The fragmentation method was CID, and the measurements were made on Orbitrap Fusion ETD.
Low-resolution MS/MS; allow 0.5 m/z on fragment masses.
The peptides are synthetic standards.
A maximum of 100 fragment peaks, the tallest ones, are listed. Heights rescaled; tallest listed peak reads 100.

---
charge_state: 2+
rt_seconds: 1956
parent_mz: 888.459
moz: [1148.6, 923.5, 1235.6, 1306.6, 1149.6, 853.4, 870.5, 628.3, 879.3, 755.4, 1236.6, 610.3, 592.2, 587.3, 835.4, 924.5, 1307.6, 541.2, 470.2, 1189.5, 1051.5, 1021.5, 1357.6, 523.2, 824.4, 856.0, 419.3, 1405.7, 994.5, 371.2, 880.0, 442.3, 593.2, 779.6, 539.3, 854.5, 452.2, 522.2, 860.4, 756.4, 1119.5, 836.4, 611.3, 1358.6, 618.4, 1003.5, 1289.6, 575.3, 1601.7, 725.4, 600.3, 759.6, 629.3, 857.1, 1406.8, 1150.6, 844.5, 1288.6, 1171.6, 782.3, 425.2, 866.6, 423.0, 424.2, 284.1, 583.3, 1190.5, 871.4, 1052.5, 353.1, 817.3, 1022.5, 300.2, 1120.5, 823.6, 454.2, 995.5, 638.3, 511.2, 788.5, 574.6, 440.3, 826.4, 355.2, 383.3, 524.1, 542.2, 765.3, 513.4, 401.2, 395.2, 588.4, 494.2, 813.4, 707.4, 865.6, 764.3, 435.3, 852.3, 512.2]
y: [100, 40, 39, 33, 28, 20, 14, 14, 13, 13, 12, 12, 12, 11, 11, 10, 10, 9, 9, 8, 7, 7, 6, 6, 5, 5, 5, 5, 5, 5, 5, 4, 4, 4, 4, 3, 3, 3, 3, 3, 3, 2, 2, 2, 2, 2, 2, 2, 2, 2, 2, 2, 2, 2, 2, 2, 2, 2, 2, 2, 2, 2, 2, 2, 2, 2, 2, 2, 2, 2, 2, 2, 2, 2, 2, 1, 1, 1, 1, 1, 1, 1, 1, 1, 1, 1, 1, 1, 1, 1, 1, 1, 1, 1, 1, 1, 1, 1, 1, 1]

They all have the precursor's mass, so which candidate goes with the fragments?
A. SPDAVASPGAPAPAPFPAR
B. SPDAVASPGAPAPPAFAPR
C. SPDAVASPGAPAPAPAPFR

C, sequence SPDAVASPGAPAPAPAPFR.

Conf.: secure
Ion assignments: 371.2 b4; 419.3 y3; 442.3 a5; 452.2 b5-H2O; 470.2 b5; 523.2 b6-H2O; 524.1 b6-H2O isotope; 541.2 b6; 542.2 b6 isotope; 587.3 y5; 588.4 y5 isotope; 610.3 b7-H2O; 618.4 y13^2+; 628.3 b7; 629.3 b7 isotope; 755.4 y7; 756.4 y7 isotope; 835.4 b10-H2O; 836.4 b10-H2O isotope; 853.4 b10; 854.5 b10 isotope; 879.3 p-H2O^2+; 923.5 y9; 924.5 y9 isotope; 994.5 y10; 995.5 y10 isotope; 1003.5 b12-H2O; 1021.5 b12; 1022.5 b12 isotope; 1051.5 y11; 1052.5 y11 isotope; 1148.6 y12; 1149.6 y12 isotope; 1189.5 b14; 1190.5 b14 isotope; 1235.6 y13; 1236.6 y13 isotope; 1289.6 y14-NH3; 1306.6 y14; 1307.6 y14 isotope; 1357.6 b16; 1358.6 b16 isotope; 1405.7 y15; 1406.8 y15 isotope